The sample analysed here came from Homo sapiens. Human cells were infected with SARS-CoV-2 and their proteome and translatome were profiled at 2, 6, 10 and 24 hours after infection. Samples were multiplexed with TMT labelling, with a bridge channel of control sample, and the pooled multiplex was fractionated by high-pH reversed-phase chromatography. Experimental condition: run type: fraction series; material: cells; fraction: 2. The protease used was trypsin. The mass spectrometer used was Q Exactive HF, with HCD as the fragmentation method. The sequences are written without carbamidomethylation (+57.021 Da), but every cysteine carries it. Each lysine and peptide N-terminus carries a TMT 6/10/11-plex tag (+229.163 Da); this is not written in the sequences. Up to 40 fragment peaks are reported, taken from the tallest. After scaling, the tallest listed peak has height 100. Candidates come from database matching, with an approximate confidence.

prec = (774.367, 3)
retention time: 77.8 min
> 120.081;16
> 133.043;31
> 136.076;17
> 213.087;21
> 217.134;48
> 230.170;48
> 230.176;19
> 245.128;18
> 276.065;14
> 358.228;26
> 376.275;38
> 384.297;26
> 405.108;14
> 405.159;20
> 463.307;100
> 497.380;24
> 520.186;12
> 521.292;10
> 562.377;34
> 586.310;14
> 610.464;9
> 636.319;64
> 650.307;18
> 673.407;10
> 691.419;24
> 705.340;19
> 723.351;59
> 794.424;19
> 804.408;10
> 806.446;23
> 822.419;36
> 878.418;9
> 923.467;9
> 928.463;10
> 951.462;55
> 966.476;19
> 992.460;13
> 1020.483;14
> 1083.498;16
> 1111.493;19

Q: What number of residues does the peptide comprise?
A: Residues: 15.

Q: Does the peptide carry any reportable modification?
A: None.

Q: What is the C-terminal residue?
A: K, that is, lysine.

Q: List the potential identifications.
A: QYDSVECPFCDEVSK [high, 99%]

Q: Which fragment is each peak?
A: 376.275 is y1, 463.307 is y2, 562.377 is y3, 691.419 is y4, 806.446 is y5, 966.476 is y6, 358.228 is b1, 521.292 is b2, 636.319 is b3, 723.351 is b4, 822.419 is b5, 951.462 is b6, 1111.493 is b7, 673.407 is y4-H2O, 705.340 is b4-H2O, 804.408 is b5-H2O, 794.424 is a5, 923.467 is a6, 1083.498 is a7, 217.134 is int(PF-CO), 245.128 is int(PF), 276.065 is int(CD), 405.108 is int(CDE), 405.159 is int(CPF), 520.186 is int(PFCD), 120.081 is imm. F, 133.043 is imm. C(cam), 136.076 is imm. Y, 230.170 is cleaved tag

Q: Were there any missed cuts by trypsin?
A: No, none.

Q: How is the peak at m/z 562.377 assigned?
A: That peak, m/z 562.377, is y3: the last 3 residues (VSK), charge 1+.

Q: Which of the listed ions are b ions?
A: b1, b2, b3, b4, b5, b6 and b7.

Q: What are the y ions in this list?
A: y1, y2, y3, y4, y5 and y6.